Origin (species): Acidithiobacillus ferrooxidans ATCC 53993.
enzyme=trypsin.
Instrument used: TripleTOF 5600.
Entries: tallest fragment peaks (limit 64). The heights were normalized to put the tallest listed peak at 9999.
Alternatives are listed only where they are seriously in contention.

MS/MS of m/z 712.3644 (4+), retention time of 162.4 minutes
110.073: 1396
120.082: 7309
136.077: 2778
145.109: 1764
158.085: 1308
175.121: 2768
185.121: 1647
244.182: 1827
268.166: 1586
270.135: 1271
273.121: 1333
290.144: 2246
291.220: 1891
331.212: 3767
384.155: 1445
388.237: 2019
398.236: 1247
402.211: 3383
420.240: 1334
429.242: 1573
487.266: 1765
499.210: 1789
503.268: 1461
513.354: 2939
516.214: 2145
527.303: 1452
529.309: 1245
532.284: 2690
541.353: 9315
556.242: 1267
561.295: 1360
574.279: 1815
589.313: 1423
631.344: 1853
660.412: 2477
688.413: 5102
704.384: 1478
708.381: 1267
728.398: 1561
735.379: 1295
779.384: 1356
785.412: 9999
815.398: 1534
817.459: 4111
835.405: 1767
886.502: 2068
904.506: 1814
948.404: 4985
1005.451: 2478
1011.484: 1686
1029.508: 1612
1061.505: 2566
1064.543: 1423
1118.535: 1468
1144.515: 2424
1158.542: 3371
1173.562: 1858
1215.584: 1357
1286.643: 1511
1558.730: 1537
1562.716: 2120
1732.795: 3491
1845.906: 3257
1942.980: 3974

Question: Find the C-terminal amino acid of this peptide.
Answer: R, arginine.

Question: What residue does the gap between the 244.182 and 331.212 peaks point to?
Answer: The separation is 87.030, consistent with serine (S) at residue mass 87.032.

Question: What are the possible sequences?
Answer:
1. (itraq4)-VSPLFESPLGLFDRDEDGPVLEDR: 0.99

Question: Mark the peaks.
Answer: 120.082 = F immonium, 145.109 = cleaved tag, 175.121 = y1, 244.182 = b1, 268.166 = internal PLG, 273.121 = y2-17, 290.144 = y2, 331.212 = b2, 513.354 = a4, 532.284 = y4, 541.353 = b4, 631.344 = y5, 688.413 = b5, 728.398 = y6, 785.412 = y7, 817.459 = b6, 904.506 = b7, 1011.484 = y9-18, 1029.508 = y9, 1144.515 = y10, 1562.716 = y13, 1732.795 = y15, 1845.906 = y16, 1942.980 = y17

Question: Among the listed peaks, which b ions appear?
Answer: b1, b2, b4, b5, b6 and b7.